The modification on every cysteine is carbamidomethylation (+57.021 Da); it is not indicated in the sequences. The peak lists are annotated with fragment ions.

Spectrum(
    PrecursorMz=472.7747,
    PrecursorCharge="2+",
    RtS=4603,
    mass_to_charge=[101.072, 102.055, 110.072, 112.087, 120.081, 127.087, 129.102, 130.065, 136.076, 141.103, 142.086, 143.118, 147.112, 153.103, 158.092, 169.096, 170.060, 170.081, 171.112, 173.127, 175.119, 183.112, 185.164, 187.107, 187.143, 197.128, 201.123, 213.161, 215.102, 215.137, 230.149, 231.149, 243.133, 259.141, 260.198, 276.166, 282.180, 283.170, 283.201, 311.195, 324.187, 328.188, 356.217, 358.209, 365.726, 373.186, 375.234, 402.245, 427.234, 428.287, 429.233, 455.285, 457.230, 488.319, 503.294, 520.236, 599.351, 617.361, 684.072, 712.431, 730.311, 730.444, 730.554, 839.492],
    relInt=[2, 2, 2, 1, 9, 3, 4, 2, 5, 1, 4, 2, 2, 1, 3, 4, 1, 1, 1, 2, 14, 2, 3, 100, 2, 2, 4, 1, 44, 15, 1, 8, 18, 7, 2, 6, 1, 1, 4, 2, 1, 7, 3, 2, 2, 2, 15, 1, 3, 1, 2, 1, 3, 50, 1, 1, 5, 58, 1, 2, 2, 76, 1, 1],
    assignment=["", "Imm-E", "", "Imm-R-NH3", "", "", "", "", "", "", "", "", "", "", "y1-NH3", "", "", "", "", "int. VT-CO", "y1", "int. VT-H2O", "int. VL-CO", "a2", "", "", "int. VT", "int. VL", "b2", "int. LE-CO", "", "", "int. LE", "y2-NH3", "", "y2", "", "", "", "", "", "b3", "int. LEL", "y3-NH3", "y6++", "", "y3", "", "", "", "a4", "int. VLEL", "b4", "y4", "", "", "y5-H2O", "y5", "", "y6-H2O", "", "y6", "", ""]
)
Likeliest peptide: DVLELVTR - very high, 99%
Calculated monoisotopic mass: 943.5338 Da | Cleavages seen: 6 of 7 | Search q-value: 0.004 | Species: Marchantia polymorpha | Stretches of unproven order: D1-V2

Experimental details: Derived from Marchantia polymorpha. Conditions of this sample: run type: fraction series; material: thallus with rhizoids; pooled conditions: Tak-1, Tak-2, Mpfer-1, Mpmri-1; extract: strong cation exchange fractionation; fraction: SCX fraction 7. The enzyme used for digestion was trypsin. The mass spectrometer used was Q Exactive Plus, with HCD as the fragmentation method.